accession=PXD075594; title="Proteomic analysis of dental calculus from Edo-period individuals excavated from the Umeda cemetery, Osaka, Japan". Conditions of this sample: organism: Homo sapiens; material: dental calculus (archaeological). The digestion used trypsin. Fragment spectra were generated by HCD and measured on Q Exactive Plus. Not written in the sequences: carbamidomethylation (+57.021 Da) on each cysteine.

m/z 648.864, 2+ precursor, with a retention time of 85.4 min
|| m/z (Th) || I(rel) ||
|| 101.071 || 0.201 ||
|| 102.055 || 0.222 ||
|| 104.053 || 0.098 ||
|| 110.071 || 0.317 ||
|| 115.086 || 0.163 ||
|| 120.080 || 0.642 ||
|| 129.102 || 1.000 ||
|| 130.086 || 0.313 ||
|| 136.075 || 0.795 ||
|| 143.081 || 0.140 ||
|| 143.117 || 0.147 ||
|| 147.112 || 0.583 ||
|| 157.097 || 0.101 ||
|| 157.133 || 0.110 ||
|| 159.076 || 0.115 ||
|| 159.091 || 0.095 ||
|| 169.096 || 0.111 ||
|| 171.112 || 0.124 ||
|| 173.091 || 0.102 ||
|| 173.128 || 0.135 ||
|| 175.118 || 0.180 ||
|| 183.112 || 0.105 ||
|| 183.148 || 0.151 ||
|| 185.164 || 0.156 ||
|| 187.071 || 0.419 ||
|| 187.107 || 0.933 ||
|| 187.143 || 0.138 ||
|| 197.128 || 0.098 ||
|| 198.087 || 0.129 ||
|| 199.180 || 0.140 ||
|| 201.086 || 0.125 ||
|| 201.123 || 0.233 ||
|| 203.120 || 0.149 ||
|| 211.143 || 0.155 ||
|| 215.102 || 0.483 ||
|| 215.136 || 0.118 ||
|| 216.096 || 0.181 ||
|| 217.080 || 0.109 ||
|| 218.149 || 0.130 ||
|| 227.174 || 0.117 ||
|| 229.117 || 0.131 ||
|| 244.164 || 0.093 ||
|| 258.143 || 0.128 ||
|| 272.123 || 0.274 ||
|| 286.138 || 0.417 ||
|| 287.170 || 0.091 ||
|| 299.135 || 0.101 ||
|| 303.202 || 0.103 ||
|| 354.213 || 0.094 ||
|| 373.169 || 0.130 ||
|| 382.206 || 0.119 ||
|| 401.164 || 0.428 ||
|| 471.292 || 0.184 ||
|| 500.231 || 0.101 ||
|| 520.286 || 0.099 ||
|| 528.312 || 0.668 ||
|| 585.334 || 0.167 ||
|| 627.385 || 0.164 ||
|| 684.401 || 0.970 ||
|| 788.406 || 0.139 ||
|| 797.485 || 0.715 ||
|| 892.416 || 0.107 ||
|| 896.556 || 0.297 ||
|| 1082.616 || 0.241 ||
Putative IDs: {"DVGEVLGVGPAGVK": 0.99}
Mods: none | Formula: C57H97N15O19 | Theoretical neutral mass: 1295.7085 Da | Cleavages seen: 10 of 13 | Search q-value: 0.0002 | Observed mass: 1295.713 Da
Ions assigned: y1 = 147.112; y3 = 303.202; y5 = 471.292; y6 = 528.312; y7 = 627.385; y8 = 684.401; y9 = 797.485; y10 = 896.556; y12 = 1082.616; b2 = 215.102; b3 = 272.123; b4 = 401.164; b5 = 500.231; y1-H2O = 129.102; y1-NH3 = 130.086; a2 = 187.107; a4 = 373.169; internal LG-CO = 143.117; internal VG = 157.097; internal GE-CO = 159.076; internal PA = 169.096; internal LG = 171.112; internal GE = 187.071; internal EV-CO = 201.123; internal EV = 229.117; internal VGE = 286.138; E immonium = 102.055